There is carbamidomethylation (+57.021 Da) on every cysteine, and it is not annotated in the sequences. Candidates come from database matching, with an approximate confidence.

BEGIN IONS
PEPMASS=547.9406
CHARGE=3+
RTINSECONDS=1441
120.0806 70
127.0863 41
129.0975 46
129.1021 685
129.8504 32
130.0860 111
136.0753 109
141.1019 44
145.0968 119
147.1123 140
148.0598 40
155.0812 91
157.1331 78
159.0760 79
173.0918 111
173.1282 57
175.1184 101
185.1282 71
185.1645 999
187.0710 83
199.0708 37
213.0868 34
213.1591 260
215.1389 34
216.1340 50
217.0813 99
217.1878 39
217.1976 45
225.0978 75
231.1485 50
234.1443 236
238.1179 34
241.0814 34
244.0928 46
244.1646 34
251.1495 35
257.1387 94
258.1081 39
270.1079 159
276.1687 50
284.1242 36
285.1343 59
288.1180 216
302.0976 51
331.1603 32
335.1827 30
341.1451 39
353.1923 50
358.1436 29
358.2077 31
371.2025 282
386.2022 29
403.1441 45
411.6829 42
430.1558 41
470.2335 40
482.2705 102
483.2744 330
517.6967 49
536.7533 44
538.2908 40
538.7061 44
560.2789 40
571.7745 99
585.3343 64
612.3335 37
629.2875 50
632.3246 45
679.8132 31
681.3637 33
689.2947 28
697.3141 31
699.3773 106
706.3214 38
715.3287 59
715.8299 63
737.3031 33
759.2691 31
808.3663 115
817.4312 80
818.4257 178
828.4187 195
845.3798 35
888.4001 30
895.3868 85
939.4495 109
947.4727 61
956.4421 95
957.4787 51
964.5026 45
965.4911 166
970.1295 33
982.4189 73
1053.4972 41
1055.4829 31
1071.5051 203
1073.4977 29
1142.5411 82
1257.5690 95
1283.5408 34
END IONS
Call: VIATDADQENTLHSK (prob. 99%)
Modified residues: none; Formula: C68H112N20O27; Intensity explained: 52%; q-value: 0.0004; Protein: Desmoglein 2 (LOC115573164, A0A671Y448)
Assignments:
129.1021	y1-18
130.0860	y1-17
147.1123	y1
185.1645	a2
213.1591	b2
216.1340	y2-18
234.1443	y2
270.1079	int. ATD-18
288.1180	int. ATD
302.0976	int. DAD
353.1923	y3-18
371.2025	y3
403.1441	int. TDAD
430.1558	int. DADQ
470.2335	y8-17(2+)
571.7745	y10(2+)
585.3343	y5
629.2875	y11(2+)
679.8132	y12(2+)
681.3637	y6-18
699.3773	y6
706.3214	y13-18(2+)
715.3287	y13(2+)
715.8299	y13(2+)+i
828.4187	y7
939.4495	y8-17
1053.4972	y9-18
1071.5051	y9
1142.5411	y10
1257.5690	y11

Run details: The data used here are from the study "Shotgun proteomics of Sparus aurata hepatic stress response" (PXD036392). Taxon: Sparus aurata. Conditions of this sample: material: liver; trial: net handling; time: 45 days. Enzyme: trypsin. For these measurements the instrument was Q Exactive.